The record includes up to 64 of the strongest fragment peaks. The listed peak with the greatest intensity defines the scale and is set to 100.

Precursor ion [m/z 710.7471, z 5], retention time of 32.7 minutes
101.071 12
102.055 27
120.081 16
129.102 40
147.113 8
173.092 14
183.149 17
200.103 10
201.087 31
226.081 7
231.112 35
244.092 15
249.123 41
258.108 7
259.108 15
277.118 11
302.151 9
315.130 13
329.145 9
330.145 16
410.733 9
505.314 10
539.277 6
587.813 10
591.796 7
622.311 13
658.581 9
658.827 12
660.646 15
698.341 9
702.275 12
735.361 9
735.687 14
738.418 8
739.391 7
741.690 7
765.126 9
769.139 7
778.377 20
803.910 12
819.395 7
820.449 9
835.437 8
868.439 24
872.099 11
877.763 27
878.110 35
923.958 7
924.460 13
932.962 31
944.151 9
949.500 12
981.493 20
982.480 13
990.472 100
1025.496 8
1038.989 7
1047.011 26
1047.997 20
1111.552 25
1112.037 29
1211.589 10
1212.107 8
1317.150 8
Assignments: 147.113: y1 | 505.314: y4 | 820.449: y7 | 410.733: y7²⁺ | 949.500: y8 | 539.277: y9²⁺ | 587.813: y10²⁺ | 739.391: y12²⁺ | 803.910: y13²⁺ | 868.439: y14²⁺ | 932.962: y15²⁺ | 622.311: y15³⁺ | 990.472: y16²⁺ | 660.646: y16³⁺ | 1047.011: y17²⁺ | 698.341: y17³⁺ | 1111.552: y18²⁺ | 877.763: y22³⁺ | 944.151: y24³⁺ | 277.118: b2 | 129.102: y1-H2O | 923.958: y15-H2O²⁺ | 924.460: y15-NH3²⁺ | 259.108: b2-H2O | 330.145: b3-H2O | 702.275: b6-H2O | 591.796: b11-H2O²⁺ | 102.055: a1 | 249.123: a2 | 173.092: int AE-CO | 200.103: int AQ | 201.087: int AE | 226.081: int EN-H2O | 244.092: int EN | 258.108: int QE | 315.130: int AEN | 329.145: int AQE | 101.071: imm. Q | 120.081: imm. F
Assignment: EFAENEAKPIAQEIDEEERFPQETVDKMVK - secure, 99%
Mods: none
Calculated mass: 3548.6981 Da
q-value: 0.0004
Protein: Acyl-CoA dehydrogenase (CPZ25_015210, A0A4P9CAK9)
Residues: 18-47
Order not fixed by the main ion series: E1-F2, A3-E6, A7-K8, P9-Q12, R19-F20, T24-D26, K27-V29

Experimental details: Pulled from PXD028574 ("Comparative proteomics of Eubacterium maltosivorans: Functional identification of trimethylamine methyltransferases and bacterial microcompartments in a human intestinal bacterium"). Sample: Eubacterium maltosivorans. The digesting enzyme was trypsin. Fragmentation was carried out by HCD, with Orbitrap Exploris 480 as the instrument.